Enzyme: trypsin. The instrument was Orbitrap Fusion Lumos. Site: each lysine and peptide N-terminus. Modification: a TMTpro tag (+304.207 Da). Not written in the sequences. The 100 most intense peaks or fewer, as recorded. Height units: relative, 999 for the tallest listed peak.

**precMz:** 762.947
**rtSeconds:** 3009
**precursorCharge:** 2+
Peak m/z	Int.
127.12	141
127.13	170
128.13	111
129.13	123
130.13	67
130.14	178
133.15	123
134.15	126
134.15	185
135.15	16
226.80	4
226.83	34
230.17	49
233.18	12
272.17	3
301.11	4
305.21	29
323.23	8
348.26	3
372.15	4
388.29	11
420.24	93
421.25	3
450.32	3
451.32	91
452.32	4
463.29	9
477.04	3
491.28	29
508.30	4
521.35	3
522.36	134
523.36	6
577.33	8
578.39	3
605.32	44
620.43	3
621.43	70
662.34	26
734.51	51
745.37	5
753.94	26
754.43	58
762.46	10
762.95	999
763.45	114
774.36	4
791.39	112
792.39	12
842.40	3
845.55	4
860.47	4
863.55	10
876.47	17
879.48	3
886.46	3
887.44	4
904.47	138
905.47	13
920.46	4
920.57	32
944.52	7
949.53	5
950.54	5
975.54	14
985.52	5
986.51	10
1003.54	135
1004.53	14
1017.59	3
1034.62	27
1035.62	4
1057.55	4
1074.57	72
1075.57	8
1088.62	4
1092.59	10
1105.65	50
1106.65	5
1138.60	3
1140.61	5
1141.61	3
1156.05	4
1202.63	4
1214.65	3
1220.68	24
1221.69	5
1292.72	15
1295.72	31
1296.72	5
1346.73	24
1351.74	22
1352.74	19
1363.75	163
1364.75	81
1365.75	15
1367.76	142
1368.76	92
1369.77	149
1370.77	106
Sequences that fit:
1. DANGELVAK (99%)
Mods: only the fixed ones
Molecular formula: C54[13C]14H115N13[15N]4O21
Explained intensity: 77%
Cleavages seen: 8 of 8
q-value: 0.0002
Matched peaks: 451.32 (y1+ +K), 522.36 (y2+ +A), 621.43 (y3+ +V), 734.51 (y4+ +L), 863.55 (y5+ +E), 920.57 (y6+ +G), 1034.62 (y7+ +N), 1105.65 (y8+ +A), 420.24 (b1+ +D), 491.28 (b2+ +A), 605.32 (b3+ +N), 662.34 (b4+ +G), 791.39 (b5+ +E), 904.47 (b6+ +L), 1003.54 (b7+ +V), 1074.57 (b8+ +A), 845.55 (y5-H2O+), 1017.59 (y7-NH3+), 1088.62 (y8-NH3+), 774.36 (b5-NH3+), 886.46 (b6-H2O+), 887.44 (b6-NH3+), 985.52 (b7-H2O+), 986.51 (b7-NH3+), 1057.55 (b8-NH3+), 463.29 (a2+), 577.33 (a3+), 876.47 (a6+), 975.54 (a7+), 753.94 (precursor-H2O++), 754.43 (precursor-NH3++), 762.95 (precursor++), 301.11 (int. NGE), 372.15 (int. ANGE), 305.21 (cleaved tag), 127.12 (reporter ion), 127.13 (reporter ion), 128.13 (reporter ion), 129.13 (reporter ion), 130.13 (reporter ion), 130.14 (reporter ion), 133.15 (reporter ion), 134.15 (reporter ion), 134.15 (reporter ion), 135.15 (reporter ion), 421.25 (b1+ iso1), 452.32 (y1+ iso1), 523.36 (y2+ iso1), 763.45 (precursor++ iso1), 792.39 (b5+ iso1), 905.47 (b6+ iso1), 1004.53 (b7+ iso1), 1035.62 (y7+ iso1), 1075.57 (b8+ iso1), 1106.65 (y8+ iso1)